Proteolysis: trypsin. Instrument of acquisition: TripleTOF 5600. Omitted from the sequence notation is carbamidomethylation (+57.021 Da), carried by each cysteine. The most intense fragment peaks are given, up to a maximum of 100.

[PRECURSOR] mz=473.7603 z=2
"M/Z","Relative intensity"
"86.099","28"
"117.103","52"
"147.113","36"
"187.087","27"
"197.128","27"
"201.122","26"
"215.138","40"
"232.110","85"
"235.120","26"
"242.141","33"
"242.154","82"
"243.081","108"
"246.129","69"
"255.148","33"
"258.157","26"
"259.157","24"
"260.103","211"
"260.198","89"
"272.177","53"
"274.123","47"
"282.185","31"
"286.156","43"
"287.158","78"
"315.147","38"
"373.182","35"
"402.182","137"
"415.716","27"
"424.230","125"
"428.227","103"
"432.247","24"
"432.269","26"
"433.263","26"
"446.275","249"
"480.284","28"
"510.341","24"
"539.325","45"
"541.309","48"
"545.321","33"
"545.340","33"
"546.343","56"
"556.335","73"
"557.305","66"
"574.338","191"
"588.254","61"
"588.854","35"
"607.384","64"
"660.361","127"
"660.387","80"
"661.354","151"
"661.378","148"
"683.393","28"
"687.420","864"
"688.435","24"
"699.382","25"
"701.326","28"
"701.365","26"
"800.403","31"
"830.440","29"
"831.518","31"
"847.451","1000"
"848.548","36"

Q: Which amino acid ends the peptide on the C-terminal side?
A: K, lysine.

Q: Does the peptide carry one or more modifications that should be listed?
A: No reportable modification.

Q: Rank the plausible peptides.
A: VCLQWLK
Conf.: secure, 99%

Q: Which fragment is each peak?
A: 86.099 (L/I immonium), 147.113 (y1), 232.110 (a2), 246.129 (CL-CO internal), 260.103 (b2), 260.198 (y2), 274.123 (CL internal), 315.147 (QW internal), 402.182 (CLQ internal), 415.716 (y6-NH3++), 424.230 (y6++), 428.227 (LQW internal), 446.275 (y3), 557.305 (y4-NH3), 574.338 (y4), 687.420 (y5), 800.403 (b6), 847.451 (y6)

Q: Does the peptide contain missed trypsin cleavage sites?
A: Missed cleavages: none.

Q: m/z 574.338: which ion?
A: That's y4 at m/z 574.338, in other words the last 4 residues (QWLK), charge 1+.